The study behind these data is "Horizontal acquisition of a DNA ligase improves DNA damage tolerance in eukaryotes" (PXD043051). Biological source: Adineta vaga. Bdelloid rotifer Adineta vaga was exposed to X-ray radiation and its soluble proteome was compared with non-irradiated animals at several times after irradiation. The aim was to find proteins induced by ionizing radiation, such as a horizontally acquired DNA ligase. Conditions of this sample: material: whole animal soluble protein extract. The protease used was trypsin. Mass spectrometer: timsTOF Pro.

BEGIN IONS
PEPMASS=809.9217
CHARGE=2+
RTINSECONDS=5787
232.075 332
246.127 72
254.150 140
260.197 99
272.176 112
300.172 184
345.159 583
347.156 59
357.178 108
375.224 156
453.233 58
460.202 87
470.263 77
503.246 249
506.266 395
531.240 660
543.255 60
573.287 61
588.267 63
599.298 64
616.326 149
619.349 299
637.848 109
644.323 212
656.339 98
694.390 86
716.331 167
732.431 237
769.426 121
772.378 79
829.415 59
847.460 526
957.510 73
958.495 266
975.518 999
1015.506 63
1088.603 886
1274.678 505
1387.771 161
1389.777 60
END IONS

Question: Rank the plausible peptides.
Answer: AC(+57.02)IWIQDLLMDLK
Certainty: 99%

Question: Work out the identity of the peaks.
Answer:
b2: 232.075
y2: 260.197
int IW-CO: 272.176
int IW: 300.172
b3: 345.159
int IQD: 357.178
y3: 375.224
int C(+57.02)IW: 460.202
int IQDL: 470.263
a4: 503.246
y4: 506.266
b4: 531.240
int WIQD: 543.255
int C(+57.02)IWI: 573.287
a5: 616.326
y5: 619.349
y10++: 637.848
b5: 644.323
y11++: 694.390
y6: 732.431
b6: 772.378
y7: 847.460
y8-H2O: 957.510
y8-NH3: 958.495
y8: 975.518
y9: 1088.603
y10: 1274.678
y11: 1387.771

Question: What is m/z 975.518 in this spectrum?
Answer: That's y8 at m/z 975.518, in other words the last 8 residues (QDLLMDLK), charge 1+.

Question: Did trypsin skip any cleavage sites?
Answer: Missed sites: 0.

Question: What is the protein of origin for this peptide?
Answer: Adenylosuccinate lyase (EDS130_LOCUS14490, A0A814GCF9, Adineta ricciae), residues 314 to 326; the same sequence is also encoded elsewhere (other genes: 10).

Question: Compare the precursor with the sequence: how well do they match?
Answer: The theoretical m/z is 809.9202, which gives an error of +1.8 ppm.